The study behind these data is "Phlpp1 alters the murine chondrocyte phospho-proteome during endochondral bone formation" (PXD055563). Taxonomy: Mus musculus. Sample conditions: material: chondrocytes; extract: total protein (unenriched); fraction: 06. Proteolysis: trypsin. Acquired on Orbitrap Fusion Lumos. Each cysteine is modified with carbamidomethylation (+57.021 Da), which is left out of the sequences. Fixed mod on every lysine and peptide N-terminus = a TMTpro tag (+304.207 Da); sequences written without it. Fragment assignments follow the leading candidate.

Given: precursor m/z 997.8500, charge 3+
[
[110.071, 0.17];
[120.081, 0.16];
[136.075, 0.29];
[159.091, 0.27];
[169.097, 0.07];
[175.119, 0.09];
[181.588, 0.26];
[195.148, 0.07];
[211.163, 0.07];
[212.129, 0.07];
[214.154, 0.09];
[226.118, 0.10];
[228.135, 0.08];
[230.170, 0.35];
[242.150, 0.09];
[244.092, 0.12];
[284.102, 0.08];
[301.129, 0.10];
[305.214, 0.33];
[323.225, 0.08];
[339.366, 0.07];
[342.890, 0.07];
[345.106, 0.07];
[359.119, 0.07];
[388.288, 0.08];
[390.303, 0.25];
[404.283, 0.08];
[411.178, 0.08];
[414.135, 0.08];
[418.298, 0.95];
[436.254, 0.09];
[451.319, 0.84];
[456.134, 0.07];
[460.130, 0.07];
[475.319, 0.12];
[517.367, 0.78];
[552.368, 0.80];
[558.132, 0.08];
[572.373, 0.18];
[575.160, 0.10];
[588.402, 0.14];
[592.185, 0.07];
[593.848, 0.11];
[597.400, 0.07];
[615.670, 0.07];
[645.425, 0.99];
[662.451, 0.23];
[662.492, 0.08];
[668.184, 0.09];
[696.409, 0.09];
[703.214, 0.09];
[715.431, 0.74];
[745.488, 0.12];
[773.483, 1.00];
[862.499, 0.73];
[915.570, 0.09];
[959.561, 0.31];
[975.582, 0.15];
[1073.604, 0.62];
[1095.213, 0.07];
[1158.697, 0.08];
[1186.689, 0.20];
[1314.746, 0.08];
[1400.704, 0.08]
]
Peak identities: 451.319 (y1); 552.368 (y2); 715.431 (y3); 862.499 (y4); 975.582 (y5); 418.298 (b1); 517.367 (b2); 645.425 (b3); 773.483 (b4); 959.561 (b5); 1073.604 (b6); 1186.689 (b7); 1314.746 (b8); 390.303 (a1); 745.488 (a4); 1158.697 (a7); 214.154 (internal LQ-CO); 228.135 (internal VQ); 242.150 (internal LQ); 244.092 (internal QD); 301.129 (internal WN); 345.106 (internal DND); 359.119 (internal DDQ); 460.130 (internal DNDD); 120.081 (immonium F); 136.075 (immonium Y); 159.091 (immonium W); 305.214 (cleaved tag)
Proposed sequence: LVQQWNLQDNDDDQLFYTK
Reliability: 99%
Modified residues: only the fixed ones
Error: +0.4 ppm
Matched intensity: 73%
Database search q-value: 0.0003
Species: Mus musculus
Precursor neutral mass: 2990.528 Da
Order not shown by the fragments: D9-Q14